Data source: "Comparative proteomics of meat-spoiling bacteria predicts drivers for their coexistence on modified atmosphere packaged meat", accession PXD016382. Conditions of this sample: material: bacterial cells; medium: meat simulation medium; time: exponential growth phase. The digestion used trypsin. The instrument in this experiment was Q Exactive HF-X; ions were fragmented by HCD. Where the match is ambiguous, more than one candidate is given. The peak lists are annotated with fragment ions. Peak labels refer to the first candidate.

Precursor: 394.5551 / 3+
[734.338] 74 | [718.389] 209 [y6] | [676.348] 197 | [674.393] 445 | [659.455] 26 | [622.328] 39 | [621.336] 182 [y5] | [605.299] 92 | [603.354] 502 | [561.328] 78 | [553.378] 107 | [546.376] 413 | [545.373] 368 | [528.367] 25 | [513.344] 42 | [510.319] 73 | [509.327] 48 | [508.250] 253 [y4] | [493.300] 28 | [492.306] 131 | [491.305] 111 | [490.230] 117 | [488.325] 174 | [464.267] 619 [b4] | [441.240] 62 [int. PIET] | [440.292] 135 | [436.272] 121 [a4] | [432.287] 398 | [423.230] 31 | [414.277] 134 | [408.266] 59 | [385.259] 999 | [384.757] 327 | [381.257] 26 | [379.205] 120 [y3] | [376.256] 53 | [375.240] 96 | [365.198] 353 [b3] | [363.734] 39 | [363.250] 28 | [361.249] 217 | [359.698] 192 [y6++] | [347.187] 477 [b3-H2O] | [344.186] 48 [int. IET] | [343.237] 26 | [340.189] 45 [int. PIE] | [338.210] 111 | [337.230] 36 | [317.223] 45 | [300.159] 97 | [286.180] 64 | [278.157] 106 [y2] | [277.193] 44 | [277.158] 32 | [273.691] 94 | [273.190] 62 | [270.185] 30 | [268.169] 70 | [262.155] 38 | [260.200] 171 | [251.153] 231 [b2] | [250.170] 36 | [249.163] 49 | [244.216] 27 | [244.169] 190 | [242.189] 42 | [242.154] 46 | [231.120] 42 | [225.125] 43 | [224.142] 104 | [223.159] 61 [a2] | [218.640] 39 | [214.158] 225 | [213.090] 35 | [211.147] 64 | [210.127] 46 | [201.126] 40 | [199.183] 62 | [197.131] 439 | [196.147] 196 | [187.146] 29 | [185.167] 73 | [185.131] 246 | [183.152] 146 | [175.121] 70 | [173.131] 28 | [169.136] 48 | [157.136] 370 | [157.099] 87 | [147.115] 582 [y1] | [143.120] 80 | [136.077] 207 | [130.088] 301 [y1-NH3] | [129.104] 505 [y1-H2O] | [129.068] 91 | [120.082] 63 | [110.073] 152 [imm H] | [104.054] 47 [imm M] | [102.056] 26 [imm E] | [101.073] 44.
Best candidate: HLNVPIETMK
Match probability: 99%
PTMs: none
Chemical formula: C52H88N14O15S
Calculated monoisotopic mass: 1180.6274 Da
Matched intensity: 32%
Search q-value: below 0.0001
Probable second peptide in the scan: IADLISR/2 at m/z 394.24, with y1 175.121, b2 185.131, y2 262.155, b3 300.159, y3 375.240, y4 488.325, y5 603.354, y6 674.393